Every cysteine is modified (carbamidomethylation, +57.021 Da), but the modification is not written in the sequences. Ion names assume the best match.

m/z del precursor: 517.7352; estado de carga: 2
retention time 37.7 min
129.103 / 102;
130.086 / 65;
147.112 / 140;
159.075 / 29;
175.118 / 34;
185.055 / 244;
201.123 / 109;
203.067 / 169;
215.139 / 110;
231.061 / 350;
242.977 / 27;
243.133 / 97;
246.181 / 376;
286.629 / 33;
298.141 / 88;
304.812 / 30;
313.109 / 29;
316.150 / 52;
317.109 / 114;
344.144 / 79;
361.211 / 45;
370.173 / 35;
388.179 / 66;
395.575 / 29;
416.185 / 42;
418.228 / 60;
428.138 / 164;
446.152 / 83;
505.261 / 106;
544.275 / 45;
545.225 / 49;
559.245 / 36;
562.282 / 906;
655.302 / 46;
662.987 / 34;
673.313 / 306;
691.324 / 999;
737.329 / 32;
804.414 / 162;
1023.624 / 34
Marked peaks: 129.103 is y1-H2O, 130.086 is y1-NH3, 147.112 is y1, 203.067 is a2, 215.139 is internal-IE-CO, 231.061 is b2, 243.133 is internal-IE, 246.181 is y2, 316.150 is a3, 317.109 is internal-GSGD, 344.144 is b3, 361.211 is y3, 418.228 is y4, 505.261 is y5, 544.275 is y6-H2O, 562.282 is y6, 673.313 is y7-H2O, 691.324 is y7, 804.414 is y8
Top candidate: DDIEGSGDVK
P(correct): 0.99
Chemical formula: C41H67N11O20
Monoisotopic mass: 1033.4564 Da
Share of listed intensity explained: 77%
Backbone bonds with an ion: 8 of 9
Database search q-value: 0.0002
Organism: Saccharomyces cerevisiae
Measured neutral mass: 1033.456 Da
Residues the ladder does not order: none

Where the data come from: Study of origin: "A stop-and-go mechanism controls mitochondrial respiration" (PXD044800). The biological material was derived from Saccharomyces cerevisiae. Experimental condition: material: mitochondria. Proteins were subjected to digestion with trypsin. Recorded on Orbitrap Exploris 480.